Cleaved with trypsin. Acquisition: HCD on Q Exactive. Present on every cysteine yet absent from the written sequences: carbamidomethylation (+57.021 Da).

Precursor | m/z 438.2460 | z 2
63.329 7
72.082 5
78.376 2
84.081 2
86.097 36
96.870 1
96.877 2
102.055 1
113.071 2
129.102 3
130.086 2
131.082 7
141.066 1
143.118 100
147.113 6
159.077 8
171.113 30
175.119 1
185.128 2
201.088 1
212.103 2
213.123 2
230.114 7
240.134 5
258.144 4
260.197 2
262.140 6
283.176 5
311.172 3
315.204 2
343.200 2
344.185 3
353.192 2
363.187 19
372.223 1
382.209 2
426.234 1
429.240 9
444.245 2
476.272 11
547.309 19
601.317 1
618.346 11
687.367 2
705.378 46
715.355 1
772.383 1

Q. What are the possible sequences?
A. GLSAAITDK, 0.99

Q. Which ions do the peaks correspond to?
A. 143.118 = a2, 705.378 = y7, 86.097 = immonium L/I, 171.113 = b2, 363.187 = y3, 547.309 = y5, 618.346 = y6, 476.272 = y4, 429.240 = precursor-H2O++, 159.077 = SA internal, 131.082 = SA-CO internal, 230.114 = SAA internal, 147.113 = y1, 262.140 = y2, 240.134 = b3-H2O, 258.144 = b3, 344.185 = y7-H2O++, 129.102 = y1-H2O, 311.172 = b4-H2O, 185.128 = AI internal, 343.200 = LSAA internal, 687.367 = y7-H2O, 212.103 = SAA-H2O internal, 130.086 = y1-NH3, 382.209 = b5-H2O, 84.081 = immonium K-NH3, 353.192 = y7++, 141.066 = SA-H2O internal, 601.317 = y6-NH3

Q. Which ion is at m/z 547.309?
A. At m/z 547.309: y5, corresponding to the last 5 residues (AITDK), charge 1+.

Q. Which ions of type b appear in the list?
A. b2 and b3.

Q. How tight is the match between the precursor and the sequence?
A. Theoretical m/z = 438.2453, thus error = +1.7 ppm.